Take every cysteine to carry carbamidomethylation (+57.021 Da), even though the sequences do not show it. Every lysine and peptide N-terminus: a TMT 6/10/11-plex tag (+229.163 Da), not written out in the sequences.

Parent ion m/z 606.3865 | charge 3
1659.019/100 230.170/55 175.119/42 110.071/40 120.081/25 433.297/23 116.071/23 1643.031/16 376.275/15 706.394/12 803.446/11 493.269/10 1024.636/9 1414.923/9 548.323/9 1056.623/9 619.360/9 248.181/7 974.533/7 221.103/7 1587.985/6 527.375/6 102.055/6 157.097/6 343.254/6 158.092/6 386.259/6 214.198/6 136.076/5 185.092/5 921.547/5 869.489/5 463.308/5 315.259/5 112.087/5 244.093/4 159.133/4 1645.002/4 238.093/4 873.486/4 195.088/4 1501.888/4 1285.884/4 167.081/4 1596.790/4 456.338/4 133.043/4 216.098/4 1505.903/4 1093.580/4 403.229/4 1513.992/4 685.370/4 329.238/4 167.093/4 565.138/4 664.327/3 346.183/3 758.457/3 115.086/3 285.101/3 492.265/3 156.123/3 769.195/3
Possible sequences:
1) VKKLEEVER (90%)
Modifications: only the fixed ones; Formula: C73[13C]12H148N17[15N]3O22; Calculated mass: 1816.1391 Da; Precursor mass error: -0.8 ppm; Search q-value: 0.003; Protein match: Eukaryotic translation initiation factor 3 subunit A (EIF3A, Q14152); Precursor neutral mass: 1816.138 Da; Stretches of unproven order: K2-E5
Peak labels:
- 102.055: imm E
- 112.087: imm R-NH3
- 158.092: y1-NH3
- 175.119: y1
- 230.170: whole tag
- 329.238: b1
- 403.229: y3
- 1285.884: b5
- 1414.923: b6
- 1513.992: b7
- 1643.031: b8

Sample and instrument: The specimen is from Homo sapiens. Experimental condition: material: esophageal biopsy; multiplexed: Barrett's esophagus, paired adjacent normal and non-Barrett's control biopsies. Enzyme: trypsin. Spectra from Q Exactive HF-X. Fragment peaks have been charge-reduced to 1+ wherever their charge could be determined.